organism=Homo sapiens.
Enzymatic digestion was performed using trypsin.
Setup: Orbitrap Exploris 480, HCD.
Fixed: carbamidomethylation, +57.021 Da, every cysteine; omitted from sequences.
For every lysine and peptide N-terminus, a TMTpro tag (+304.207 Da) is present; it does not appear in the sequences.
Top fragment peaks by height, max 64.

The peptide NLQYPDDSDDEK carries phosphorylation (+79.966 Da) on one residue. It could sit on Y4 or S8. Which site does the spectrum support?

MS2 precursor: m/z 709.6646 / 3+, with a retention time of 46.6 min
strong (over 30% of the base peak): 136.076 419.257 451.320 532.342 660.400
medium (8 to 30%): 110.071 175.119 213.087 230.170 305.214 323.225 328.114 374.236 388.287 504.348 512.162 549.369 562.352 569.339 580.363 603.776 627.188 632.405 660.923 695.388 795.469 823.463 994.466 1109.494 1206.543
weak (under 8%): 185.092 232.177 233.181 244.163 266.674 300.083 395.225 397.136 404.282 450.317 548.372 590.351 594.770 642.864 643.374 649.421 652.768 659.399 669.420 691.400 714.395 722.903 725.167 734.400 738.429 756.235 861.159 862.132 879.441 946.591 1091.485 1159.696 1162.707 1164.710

With the modification at S8, the peptide reads NLQYPDDS[+79.9663]DDEK. With the modification on S8 there is a fit to y8 2+ at 652.768 and b4 at 823.463; with it on Y4 there is not.

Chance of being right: 99%
Ion assignments:
y1: 451.320
y2: 580.363
y3: 695.388
y8 2+: 652.768
b1: 419.257
b2: 532.342
b3: 660.400
b4: 823.463
y2-H2O: 562.352
y5-H3PO4: 879.441
y6-H3PO4: 994.466
y7-H3PO4: 1109.494
y8-H3PO4: 1206.543
y8-H3PO4 2+: 603.776
b3-NH3: 643.374
a2: 504.348
a3: 632.405
a4: 795.469
internal-PD-CO: 185.092
internal-PD: 213.087
internal-PDD: 328.114
internal-PDDS[+79.9663]DD: 725.167
imm(Y): 136.076
whole tag: 305.214